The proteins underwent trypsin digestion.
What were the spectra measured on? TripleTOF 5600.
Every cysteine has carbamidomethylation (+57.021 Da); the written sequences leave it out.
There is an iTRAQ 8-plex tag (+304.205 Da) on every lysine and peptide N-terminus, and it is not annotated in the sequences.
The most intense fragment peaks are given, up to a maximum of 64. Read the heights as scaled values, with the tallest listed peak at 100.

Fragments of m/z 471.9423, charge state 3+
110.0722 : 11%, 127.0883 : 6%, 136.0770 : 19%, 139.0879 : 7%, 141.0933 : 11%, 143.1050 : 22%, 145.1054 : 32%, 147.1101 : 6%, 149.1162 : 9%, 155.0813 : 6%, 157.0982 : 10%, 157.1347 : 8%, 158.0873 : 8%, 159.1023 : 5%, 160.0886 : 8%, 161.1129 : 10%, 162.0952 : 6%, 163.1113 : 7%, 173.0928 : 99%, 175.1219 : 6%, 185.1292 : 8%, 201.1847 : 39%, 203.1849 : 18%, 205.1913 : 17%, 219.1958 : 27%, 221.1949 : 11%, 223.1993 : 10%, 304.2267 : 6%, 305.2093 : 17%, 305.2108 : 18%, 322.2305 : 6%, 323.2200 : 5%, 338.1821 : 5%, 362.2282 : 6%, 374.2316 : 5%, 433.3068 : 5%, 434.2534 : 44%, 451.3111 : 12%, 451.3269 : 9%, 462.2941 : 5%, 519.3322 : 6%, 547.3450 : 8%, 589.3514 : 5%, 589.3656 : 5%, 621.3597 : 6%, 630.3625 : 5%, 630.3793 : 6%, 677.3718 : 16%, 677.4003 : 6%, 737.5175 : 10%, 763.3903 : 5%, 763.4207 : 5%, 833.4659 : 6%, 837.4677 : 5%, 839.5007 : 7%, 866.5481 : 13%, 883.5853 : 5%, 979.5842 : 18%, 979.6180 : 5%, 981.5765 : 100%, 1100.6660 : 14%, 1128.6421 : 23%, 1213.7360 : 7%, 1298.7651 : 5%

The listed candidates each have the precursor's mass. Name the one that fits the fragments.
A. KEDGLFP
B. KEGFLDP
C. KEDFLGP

Option: C; peptide: KEDFLGP. Series b and y, matched ions: 4 for A, 4 for B and 7 for C.

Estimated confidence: 95%
Fragment assignments: y2 +GP 173.0928 | b1 +K 737.5175 | b2 +E 866.5481 | b3 +D 981.5765 | b4 +F 1128.6421 | b5 2+ +L 621.3597 | b6 +G 1298.7651 | y2-H2O 155.0813 | cleaved tag 305.2108